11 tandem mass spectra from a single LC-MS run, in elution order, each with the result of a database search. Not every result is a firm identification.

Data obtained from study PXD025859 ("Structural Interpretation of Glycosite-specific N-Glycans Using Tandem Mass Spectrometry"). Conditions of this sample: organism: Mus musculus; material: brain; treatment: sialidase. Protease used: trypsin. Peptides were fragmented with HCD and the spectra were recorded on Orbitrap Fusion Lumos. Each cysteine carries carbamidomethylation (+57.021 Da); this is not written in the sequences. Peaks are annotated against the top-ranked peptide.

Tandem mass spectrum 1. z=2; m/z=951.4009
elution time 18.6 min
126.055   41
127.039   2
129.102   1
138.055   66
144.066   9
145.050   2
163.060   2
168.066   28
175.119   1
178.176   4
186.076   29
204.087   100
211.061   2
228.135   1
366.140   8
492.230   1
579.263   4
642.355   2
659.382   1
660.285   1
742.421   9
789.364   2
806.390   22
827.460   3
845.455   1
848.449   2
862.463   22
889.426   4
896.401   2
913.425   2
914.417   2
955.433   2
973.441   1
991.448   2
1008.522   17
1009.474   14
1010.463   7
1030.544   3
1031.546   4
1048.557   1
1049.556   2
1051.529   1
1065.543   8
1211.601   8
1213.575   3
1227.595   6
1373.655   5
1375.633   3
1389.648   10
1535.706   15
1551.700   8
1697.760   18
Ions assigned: 492.230 [y4]; 579.263 [y5]; 228.135 [b2]; 660.285 [b6]; 129.102 [y1-H2O]; 138.055 [oxonium HexNAc fragment]; 144.066 [oxonium HexNAc fragment]; 168.066 [oxonium HexNAc-2H2O]; 186.076 [oxonium HexNAc-H2O]; 204.087 [oxonium HexNAc]; 366.140 [oxonium HexHexNAc]; 806.390 [Y0]; 1009.474 [Y1]
Proposed peptide: N[+1095.3966]ISSEEK, fairly high

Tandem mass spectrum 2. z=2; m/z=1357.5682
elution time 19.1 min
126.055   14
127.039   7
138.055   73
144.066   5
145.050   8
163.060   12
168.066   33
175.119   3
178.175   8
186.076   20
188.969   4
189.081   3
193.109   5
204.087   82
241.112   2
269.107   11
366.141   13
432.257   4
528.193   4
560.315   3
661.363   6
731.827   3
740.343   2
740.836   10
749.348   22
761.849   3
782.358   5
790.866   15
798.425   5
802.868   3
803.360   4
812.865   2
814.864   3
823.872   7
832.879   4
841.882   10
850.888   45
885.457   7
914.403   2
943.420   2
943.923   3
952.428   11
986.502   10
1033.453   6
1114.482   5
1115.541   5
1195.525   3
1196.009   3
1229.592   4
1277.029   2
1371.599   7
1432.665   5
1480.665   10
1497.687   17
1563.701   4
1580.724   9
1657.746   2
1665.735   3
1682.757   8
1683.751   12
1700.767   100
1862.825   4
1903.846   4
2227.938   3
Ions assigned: 175.119 [y1]; 432.257 [y4]; 560.315 [y5]; 661.363 [y6]; 798.425 [y7]; 885.457 [y8]; 986.502 [y9]; 1115.541 [y10]; 1229.592 [y11]; 269.107 [b2]; 241.112 [a2]; 138.055 [oxonium HexNAc fragment]; 144.066 [oxonium HexNAc fragment]; 168.066 [oxonium HexNAc-2H2O]; 186.076 [oxonium HexNAc-H2O]; 204.087 [oxonium HexNAc]; 366.141 [oxonium HexHexNAc]; 528.193 [oxonium Hex2HexNAc]; 749.348 [Y0++]; 850.888 [Y1++]; 952.428 [Y2++]; 1033.453 [Y3++]; 1114.482 [Y4++]; 1497.687 [Y0]; 1700.767 [Y1]; 1903.846 [Y2]; 2227.938 [Y4]
Proposed peptide: HMNETSHTQGSLR plus an N-glycan near 1216 Da; its composition is open, fairly high

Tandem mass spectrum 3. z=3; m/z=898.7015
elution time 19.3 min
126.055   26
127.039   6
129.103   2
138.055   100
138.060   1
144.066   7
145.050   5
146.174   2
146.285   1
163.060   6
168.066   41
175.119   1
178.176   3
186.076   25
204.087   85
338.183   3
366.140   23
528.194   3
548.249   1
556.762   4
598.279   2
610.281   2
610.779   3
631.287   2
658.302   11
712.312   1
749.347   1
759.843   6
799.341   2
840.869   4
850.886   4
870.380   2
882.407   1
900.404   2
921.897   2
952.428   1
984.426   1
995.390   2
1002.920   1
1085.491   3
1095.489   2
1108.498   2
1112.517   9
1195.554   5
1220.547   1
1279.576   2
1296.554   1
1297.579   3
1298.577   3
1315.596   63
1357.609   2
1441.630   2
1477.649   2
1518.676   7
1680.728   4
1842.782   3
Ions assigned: 175.119 [y1]; 338.183 [y2]; 712.312 [y5]; 799.341 [y6]; 870.380 [y7]; 984.426 [y8]; 138.055 [oxonium HexNAc fragment]; 144.066 [oxonium HexNAc fragment]; 168.066 [oxonium HexNAc-2H2O]; 186.076 [oxonium HexNAc-H2O]; 204.087 [oxonium HexNAc]; 366.140 [oxonium HexHexNAc]; 528.194 [oxonium Hex2HexNAc]; 556.762 [Y0++]; 658.302 [Y1++]; 759.843 [Y2++]; 840.869 [Y3++]; 921.897 [Y4++]; 1002.920 [Y5++]; 1112.517 [Y0]; 1315.596 [Y1]; 1518.676 [Y2]; 1680.728 [Y3]; 1842.782 [Y4]
Proposed peptide: KNASNMEYR with an N-glycan of about 1582 Da, composition not settled, fairly high

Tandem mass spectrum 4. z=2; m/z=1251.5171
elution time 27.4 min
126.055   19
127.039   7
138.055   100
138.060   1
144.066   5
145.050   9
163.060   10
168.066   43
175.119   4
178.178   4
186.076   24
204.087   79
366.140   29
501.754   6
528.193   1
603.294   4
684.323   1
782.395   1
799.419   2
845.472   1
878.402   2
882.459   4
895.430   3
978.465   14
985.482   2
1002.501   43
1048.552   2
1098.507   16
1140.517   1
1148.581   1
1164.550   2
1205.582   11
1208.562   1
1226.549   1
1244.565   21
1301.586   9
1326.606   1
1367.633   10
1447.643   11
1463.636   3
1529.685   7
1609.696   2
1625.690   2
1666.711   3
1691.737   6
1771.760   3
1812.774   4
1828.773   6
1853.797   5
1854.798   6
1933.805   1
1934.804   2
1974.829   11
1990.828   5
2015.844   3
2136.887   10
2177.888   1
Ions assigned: no ion series assigned
Proposed peptide: not identified

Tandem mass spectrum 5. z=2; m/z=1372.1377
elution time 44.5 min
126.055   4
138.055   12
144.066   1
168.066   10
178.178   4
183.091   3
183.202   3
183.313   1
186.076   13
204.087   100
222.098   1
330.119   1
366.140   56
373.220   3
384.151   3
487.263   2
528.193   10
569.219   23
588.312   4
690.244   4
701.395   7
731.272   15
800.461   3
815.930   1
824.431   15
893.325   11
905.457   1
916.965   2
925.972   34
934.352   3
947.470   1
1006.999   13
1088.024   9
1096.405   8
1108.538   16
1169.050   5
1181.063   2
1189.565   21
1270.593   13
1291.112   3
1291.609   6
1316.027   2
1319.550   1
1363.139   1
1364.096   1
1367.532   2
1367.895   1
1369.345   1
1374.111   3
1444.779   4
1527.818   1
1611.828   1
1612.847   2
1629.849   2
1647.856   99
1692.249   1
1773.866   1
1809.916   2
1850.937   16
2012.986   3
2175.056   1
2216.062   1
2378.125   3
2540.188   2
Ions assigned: 373.220 [y3]; 487.263 [y4]; 588.312 [y5]; 701.395 [y6]; 800.461 [y7]; 138.055 [oxonium HexNAc fragment]; 144.066 [oxonium HexNAc fragment]; 168.066 [oxonium HexNAc-2H2O]; 186.076 [oxonium HexNAc-H2O]; 204.087 [oxonium HexNAc]; 366.140 [oxonium HexHexNAc]; 528.193 [oxonium Hex2HexNAc]; 824.431 [Y1++]; 925.972 [Y2++]; 1006.999 [Y3++]; 1088.024 [Y4++]; 1169.050 [Y5++]; 1444.779 [Y0]; 1647.856 [Y1]; 1850.937 [Y2]; 2012.986 [Y3]; 2175.056 [Y4]
Proposed peptide: AN[+1298.4760]STGTLVITNPTR, fairly high
Protein: Contactin-1 (Cntn1, P12960)
Organism: Mus musculus

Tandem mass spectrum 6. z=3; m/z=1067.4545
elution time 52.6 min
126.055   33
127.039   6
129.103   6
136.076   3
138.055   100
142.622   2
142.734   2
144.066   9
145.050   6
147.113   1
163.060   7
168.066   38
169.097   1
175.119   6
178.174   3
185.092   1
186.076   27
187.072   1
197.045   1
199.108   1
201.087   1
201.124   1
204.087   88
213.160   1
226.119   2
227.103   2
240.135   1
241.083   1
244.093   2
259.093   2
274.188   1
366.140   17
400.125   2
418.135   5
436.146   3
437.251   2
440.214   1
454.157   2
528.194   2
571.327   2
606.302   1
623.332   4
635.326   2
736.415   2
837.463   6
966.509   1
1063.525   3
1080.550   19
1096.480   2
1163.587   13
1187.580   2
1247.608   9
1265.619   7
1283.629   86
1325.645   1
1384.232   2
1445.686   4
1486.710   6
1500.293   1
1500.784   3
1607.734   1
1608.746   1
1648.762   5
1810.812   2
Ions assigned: 175.119 [y1]; 274.188 [y2]; 437.251 [y3]; 623.332 [y4]; 736.415 [y5]; 837.463 [y6]; 966.509 [y7]; 244.093 [b2]; 606.302 [y4-NH3]; 440.214 [b4-H2O]; 138.055 [oxonium HexNAc fragment]; 144.066 [oxonium HexNAc fragment]; 168.066 [oxonium HexNAc-2H2O]; 186.076 [oxonium HexNAc-H2O]; 204.087 [oxonium HexNAc]; 366.140 [oxonium HexHexNAc]; 528.194 [oxonium Hex2HexNAc]; 1080.550 [Y0]; 1283.629 [Y1]; 1486.710 [Y2]; 1648.762 [Y3]; 1810.812 [Y4]; 136.076 [imm Y]
Proposed peptide: NETIWYVR with an N-glycan of about 2118 Da, composition not settled, taking the precursor as the M+2 isotope peak, fairly high

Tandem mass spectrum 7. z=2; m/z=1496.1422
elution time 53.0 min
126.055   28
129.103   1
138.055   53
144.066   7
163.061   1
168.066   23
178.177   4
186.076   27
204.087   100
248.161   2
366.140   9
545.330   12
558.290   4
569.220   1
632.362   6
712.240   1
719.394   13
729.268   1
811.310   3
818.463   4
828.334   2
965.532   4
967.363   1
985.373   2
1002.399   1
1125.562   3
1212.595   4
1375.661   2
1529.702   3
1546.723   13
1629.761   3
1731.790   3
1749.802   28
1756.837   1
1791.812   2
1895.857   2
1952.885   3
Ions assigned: 248.161 [y2]; 545.330 [y5]; 632.362 [y6]; 719.394 [y7]; 818.463 [y8]; 965.532 [y9]; 1125.562 [y10]; 1212.595 [y11]; 1375.661 [y12]; 729.268 [b6]; 828.334 [b7]; 1002.399 [b9]; 129.103 [y1-H2O]; 712.240 [b6-NH3]; 811.310 [b7-NH3]; 985.373 [b9-NH3]; 138.055 [oxonium HexNAc fragment]; 144.066 [oxonium HexNAc fragment]; 168.066 [oxonium HexNAc-2H2O]; 186.076 [oxonium HexNAc-H2O]; 204.087 [oxonium HexNAc]; 366.140 [oxonium HexHexNAc]; 1546.723 [Y0]; 1749.802 [Y1]; 1895.857 [Y1+Fuc]; 1952.885 [Y2]
Proposed peptide: GNYSCFVSSPSITK with an N-glycan of about 1445 Da, composition not settled, fairly high

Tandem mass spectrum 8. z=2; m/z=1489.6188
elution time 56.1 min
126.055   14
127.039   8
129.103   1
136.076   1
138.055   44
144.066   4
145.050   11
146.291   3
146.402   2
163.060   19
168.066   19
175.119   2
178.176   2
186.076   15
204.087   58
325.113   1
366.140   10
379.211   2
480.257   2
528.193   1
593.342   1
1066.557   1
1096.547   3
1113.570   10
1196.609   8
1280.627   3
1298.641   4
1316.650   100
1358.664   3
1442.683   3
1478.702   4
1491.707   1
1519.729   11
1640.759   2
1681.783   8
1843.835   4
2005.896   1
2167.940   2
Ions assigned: 175.119 [y1]; 379.211 [y3]; 480.257 [y4]; 593.342 [y5]; 138.055 [oxonium HexNAc fragment]; 144.066 [oxonium HexNAc fragment]; 168.066 [oxonium HexNAc-2H2O]; 186.076 [oxonium HexNAc-H2O]; 204.087 [oxonium HexNAc]; 366.140 [oxonium HexHexNAc]; 528.193 [oxonium Hex2HexNAc]; 1113.570 [Y0]; 1316.650 [Y1]; 1519.729 [Y2]; 1681.783 [Y3]; 1843.835 [Y4]; 2005.896 [Y5]; 136.076 [imm Y]
Proposed peptide: YSGVNLTGFR carrying about 1865 Da of N-glycan of unsettled composition, fairly high

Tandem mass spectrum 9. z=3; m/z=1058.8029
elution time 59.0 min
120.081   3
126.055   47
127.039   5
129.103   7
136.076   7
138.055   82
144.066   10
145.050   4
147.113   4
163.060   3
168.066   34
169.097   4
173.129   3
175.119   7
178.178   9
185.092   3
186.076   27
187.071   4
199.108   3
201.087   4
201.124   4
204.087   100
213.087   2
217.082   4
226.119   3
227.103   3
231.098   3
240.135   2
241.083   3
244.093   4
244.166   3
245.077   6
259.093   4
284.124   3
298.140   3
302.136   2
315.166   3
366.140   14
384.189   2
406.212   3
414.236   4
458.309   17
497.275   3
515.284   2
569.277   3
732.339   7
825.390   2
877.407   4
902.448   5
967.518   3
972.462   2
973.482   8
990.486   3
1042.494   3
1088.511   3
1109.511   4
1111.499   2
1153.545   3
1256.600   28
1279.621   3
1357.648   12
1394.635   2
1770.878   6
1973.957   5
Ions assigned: 147.113 [y1]; 406.212 [y3]; 569.277 [y4]; 732.339 [y5]; 902.448 [y7]; 973.482 [y8]; 1088.511 [y9]; 1256.600 [y11]; 1357.648 [y12]; 201.124 [b2]; 315.166 [b3]; 414.236 [b4]; 515.284 [b5]; 129.103 [y1-H2O]; 298.140 [b3-NH3]; 497.275 [b5-H2O]; 173.129 [a2]; 138.055 [oxonium HexNAc fragment]; 144.066 [oxonium HexNAc fragment]; 168.066 [oxonium HexNAc-2H2O]; 186.076 [oxonium HexNAc-H2O]; 204.087 [oxonium HexNAc]; 366.140 [oxonium HexHexNAc]; 1770.878 [Y0]; 1973.957 [Y1]; 169.097 [internal-PA]; 187.071 [internal-AD]; 199.108 [internal-TP]; 244.093 [internal-DAG]; 284.124 [internal-PAD]; 136.076 [imm Y]
Proposed peptide: ISN[+1403.5073]VTPADAGIYYCVK, fairly high
Protein: Tyrosine-protein phosphatase non-receptor type substrate 1 (Sirpa, P97797)
Organism: Mus musculus

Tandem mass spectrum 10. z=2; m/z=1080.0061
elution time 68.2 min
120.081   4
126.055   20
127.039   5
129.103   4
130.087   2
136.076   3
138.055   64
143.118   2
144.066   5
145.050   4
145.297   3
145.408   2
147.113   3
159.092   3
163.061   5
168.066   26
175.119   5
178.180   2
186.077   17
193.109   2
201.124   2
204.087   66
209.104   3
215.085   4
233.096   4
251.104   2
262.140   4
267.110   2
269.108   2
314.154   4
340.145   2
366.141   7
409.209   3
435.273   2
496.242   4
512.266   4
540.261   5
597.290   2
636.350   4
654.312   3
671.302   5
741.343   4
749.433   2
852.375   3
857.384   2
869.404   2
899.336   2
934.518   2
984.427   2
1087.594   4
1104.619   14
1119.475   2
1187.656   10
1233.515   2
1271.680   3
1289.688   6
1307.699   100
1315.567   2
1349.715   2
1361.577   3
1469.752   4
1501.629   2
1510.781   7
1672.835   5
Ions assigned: 175.119 [y1]; 435.273 [y3]; 636.350 [y5]; 749.433 [y6]; 934.518 [y8]; 143.118 [a2]; 138.055 [oxonium HexNAc fragment]; 144.066 [oxonium HexNAc fragment]; 168.066 [oxonium HexNAc-2H2O]; 186.077 [oxonium HexNAc-H2O]; 204.087 [oxonium HexNAc]; 366.141 [oxonium HexHexNAc]; 1104.619 [Y0]; 1307.699 [Y1]; 1510.781 [Y2]; 1672.835 [Y3]; 201.124 [internal-LS]; 120.081 [imm F]
Proposed peptide: GIANLSNFIR carrying about 1054 Da of N-glycan of unsettled composition, fairly high

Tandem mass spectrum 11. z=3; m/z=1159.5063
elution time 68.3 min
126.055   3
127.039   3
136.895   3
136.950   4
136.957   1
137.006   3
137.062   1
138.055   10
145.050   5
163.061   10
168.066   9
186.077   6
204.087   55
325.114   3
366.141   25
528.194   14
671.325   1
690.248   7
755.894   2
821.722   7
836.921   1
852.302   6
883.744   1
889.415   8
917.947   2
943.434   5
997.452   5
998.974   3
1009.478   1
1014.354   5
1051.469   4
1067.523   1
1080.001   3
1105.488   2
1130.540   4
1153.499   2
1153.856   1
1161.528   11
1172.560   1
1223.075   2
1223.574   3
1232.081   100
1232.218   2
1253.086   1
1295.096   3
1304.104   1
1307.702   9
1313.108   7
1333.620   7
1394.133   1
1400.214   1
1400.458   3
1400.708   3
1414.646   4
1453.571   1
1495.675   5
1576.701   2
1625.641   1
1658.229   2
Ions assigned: no ion series assigned
Proposed peptide: no confident match